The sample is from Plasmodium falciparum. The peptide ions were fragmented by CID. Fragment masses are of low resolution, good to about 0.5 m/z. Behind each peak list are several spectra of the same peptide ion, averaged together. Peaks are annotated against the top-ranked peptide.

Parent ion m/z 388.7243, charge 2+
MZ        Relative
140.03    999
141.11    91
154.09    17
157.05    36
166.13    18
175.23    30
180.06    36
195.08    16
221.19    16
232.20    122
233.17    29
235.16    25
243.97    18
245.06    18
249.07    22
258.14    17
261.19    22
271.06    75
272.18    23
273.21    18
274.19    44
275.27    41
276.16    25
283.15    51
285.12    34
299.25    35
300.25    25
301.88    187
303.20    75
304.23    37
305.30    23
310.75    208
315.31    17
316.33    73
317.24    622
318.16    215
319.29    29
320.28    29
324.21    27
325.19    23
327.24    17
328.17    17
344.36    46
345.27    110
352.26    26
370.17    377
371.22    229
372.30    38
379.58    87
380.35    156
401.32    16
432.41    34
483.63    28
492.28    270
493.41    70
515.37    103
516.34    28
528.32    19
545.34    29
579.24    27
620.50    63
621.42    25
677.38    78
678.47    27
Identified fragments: 175.23 y1 +R | 232.20 y2 +G | 345.27 y3 +L | 492.28 y4 +F | 310.75 y5^2 +Q | 677.38 y6 +G | 285.12 b3 +VGQ | 432.41 b4 +F | 545.34 b5 +L | 379.58 precursor-18^2 | 493.41 y4 isotope | 678.47 y6 isotope
Putative IDs:
1) VGQFLGR, probability 0.99
Formula: C35H57N11O9; Explained intensity: 20%; Bond coverage: 6 of 6; Taxon: Plasmodium falciparum; Order not shown by the fragments: none